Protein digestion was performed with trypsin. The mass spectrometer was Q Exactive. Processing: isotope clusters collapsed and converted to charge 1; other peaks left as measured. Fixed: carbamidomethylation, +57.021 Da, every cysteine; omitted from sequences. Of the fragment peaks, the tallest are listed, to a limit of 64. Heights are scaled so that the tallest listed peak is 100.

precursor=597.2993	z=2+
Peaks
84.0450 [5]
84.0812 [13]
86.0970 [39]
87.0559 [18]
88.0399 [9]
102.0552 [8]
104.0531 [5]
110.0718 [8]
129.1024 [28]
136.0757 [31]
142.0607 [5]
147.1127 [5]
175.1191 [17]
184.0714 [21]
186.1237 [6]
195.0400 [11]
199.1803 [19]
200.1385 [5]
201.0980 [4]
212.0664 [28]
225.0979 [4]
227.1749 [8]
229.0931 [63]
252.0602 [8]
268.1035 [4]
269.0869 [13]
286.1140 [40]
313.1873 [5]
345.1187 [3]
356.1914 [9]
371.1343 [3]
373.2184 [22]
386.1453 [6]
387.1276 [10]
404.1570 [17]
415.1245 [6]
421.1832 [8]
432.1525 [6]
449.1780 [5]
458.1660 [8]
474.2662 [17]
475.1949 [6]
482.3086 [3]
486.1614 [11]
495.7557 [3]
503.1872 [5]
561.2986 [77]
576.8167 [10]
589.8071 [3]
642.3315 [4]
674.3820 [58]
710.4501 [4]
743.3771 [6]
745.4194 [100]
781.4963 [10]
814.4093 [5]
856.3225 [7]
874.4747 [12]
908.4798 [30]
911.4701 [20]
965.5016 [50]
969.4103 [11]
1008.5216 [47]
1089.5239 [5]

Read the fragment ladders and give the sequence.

Precursor m/z 597.2993 at 2+ works out to 1192.584 Da neutral mass.

y ladder as read from the C-terminus, with water plus a proton (19.018) as the base:
y1 175.1191: +156.1013 = R
y3 373.2184: +198.0993 = tentatively P + T, order unknown
y4 474.2662: +101.0478 = T
y5 561.2986: +87.0324 = S
y6 674.3820: +113.0834 = L/I
y7 745.4194: +71.0374 = A
y8 908.4798: +163.0604 = Y
y9 965.5016: +57.0218 = G
From the last y ion to the whole peptide (MH+): 228.09 = tentatively M + P, or N + N, order unknown

Starting from a proton (1.007), the b series reads from the N-terminus:
b2 229.0931: +228.0858 = tentatively M + P, or N + N, order unknown
b3 286.1140: +57.0209 = G
b4 449.1780: +163.0640 = Y

Combined: [228.0858 Da]GYALST[198.0993 Da]R. These steps give only the mass of each gap. L stands for leucine or isoleucine, which have the same mass.

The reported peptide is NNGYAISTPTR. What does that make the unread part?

228.0858 Da is NN, whose residues add up to 228.086.
198.0993 Da is PT, whose residues add up to 198.100.
The peptide's calculated mass is 1192.584 Da.

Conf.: very high, 99%
What each peak is:
mz,ion
175.12,y1
373.22,y3
474.27,y4
561.30,y5
674.38,y6
745.42,y7
908.48,y8
965.50,y9
229.09,b2
286.11,b3
449.18,b4
356.19,y3-17
212.07,b2-17
268.10,b3-18
269.09,b3-17
432.15,b4-17
503.19,b5-17
87.06,a1
201.10,a2
421.18,a4
86.10,imm. L/I
136.08,imm. Y